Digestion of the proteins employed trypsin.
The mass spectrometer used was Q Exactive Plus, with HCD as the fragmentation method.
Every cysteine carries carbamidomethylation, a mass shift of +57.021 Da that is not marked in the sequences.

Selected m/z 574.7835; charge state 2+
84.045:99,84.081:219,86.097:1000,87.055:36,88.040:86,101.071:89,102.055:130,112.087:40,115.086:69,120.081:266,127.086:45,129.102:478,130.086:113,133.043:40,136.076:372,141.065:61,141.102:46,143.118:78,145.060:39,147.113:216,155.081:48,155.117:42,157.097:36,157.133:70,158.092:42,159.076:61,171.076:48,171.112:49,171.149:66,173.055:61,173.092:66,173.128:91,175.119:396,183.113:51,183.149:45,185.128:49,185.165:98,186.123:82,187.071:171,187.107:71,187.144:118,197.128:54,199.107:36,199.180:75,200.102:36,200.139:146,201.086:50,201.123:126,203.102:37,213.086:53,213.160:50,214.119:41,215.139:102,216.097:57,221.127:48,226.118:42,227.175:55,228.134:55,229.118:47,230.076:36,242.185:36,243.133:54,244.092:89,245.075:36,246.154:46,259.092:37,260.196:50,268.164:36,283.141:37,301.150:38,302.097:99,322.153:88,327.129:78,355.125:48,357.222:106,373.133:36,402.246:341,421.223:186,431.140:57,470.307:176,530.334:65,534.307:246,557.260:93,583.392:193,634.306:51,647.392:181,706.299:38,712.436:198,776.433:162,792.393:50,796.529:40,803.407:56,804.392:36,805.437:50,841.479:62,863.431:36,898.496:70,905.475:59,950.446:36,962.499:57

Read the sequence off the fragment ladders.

Precursor at m/z 574.7835 and 2+, hence neutral mass 1147.552 Da.

Reading the y ions from the C-terminus, with water plus a proton (19.018) as the start:
y1 175.119: +156.101 = R
y2 322.153: +147.034 = M(+15.99)
y3 421.223: +99.070 = V
y4 534.307: +113.084 = L/I
y5 647.392: +113.085 = L/I
y6 776.433: +129.041 = E
y7 905.475: +129.042 = E
y8 962.499: +57.024 = G
MH+ exceeds the last y ion by 186.06, corresponding to possibly W, or A + D, or E + G (order not shown)

b-ion ladder, read starting at the N-terminus, from a single proton (1.007):
b? 187.071: +186.064 = possibly W, or A + D, or E + G (order not shown)
b? 244.092: +57.021 = G
b? 373.133: +129.041 = E

Partial sequence: [186.064]GEELLVM(+15.99)R. L stands for leucine or isoleucine, which have the same mass.

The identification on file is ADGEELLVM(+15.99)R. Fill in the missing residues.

The gap of 186.064 is AD, calculated 186.064.
The peptide's calculated mass is 1147.554 Da.

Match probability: 0.99
Fragment ions: 84.045 = imm E-H2O, 86.097 = imm L/I, 88.040 = imm D, 102.055 = imm E, 112.087 = imm R-NH3, 158.092 = y1-NH3, 159.076 = a2, 175.119 = y1, 187.071 = b2, 216.097 = a3, 244.092 = b3, 302.097 = DGE internal, 322.153 = y2, 355.125 = b4-H2O, 357.222 = y3-CH4SO, 373.133 = b4, 421.223 = y3, 431.140 = DGEE internal, 470.307 = y4-CH4SO, 534.307 = y4, 583.392 = y5-CH4SO, 647.392 = y5, 712.436 = y6-CH4SO, 776.433 = y6, 841.479 = y7-CH4SO, 898.496 = y8-CH4SO, 905.475 = y7, 962.499 = y8